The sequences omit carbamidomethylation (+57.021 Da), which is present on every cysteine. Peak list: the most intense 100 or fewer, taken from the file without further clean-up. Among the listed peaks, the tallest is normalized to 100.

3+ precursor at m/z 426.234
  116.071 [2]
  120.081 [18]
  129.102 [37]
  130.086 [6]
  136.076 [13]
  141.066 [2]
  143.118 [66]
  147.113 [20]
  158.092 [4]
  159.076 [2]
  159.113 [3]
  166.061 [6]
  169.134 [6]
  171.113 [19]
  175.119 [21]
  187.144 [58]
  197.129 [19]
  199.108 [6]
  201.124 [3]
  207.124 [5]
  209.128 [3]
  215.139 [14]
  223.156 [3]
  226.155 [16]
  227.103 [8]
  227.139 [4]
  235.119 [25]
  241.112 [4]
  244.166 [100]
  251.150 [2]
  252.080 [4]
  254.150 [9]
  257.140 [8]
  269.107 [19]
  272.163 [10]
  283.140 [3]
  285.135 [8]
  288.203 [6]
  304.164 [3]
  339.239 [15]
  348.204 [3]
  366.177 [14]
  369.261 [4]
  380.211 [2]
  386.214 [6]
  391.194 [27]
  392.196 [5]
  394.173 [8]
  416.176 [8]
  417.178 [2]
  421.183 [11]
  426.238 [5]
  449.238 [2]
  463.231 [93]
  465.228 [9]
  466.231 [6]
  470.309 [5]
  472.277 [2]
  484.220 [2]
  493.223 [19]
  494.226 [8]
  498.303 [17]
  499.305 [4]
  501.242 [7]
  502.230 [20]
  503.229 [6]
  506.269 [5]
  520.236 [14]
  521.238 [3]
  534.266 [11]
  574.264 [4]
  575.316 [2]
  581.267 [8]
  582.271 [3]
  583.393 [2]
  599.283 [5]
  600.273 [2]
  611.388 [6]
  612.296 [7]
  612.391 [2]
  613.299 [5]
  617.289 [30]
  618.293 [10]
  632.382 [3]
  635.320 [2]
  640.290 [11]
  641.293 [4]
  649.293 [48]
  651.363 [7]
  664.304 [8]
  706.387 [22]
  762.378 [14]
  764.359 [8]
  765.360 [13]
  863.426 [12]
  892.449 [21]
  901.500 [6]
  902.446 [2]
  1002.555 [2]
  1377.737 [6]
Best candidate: GLTIGEPHIDPK [0.99]
Modifications: none | Formula: C57H93N15O18 | Calculated monoisotopic mass: 1275.6823 Da | Matched intensity: 39% | Backbone bonds with an ion: 7 of 11 | Source protein: PPIase cyclophilin-type domain-containing protein (g.31819, A0A1B6GAN2) | Observed mass: 1275.680 Da
Annotation: 129.102 y1-H2O, 130.086 y1-NH3, 143.118 a2, 147.113 y1, 171.113 b2, 226.155 y2-H2O, 227.139 y2-NH3, 244.166 y2, 254.150 b3-H2O, 272.163 b3, 348.204 internal-PHI, 366.177 internal-HID, 421.183 internal-GEPH, 426.238 precursor^3, 463.231 internal-PHID, 472.277 y4, 706.387 y6, 892.449 y8
Likely co-fragmented peptide: RLVELYDNPR [z=3] - 175.119 y1, 369.261 b3, 386.214 y3, 498.303 b4, 501.242 y4, 611.388 b5, 664.304 y5

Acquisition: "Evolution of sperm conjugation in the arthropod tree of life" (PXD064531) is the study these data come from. Conditions of this sample: organism: Cuerna striata; material: spermatostyles (pooled from several males); extract: SDS-PAGE gel slice, in-gel tryptic digest; fraction: gel slice 2. Proteins were proteolysed with trypsin. Mass spectrometer used: Orbitrap Fusion Lumos.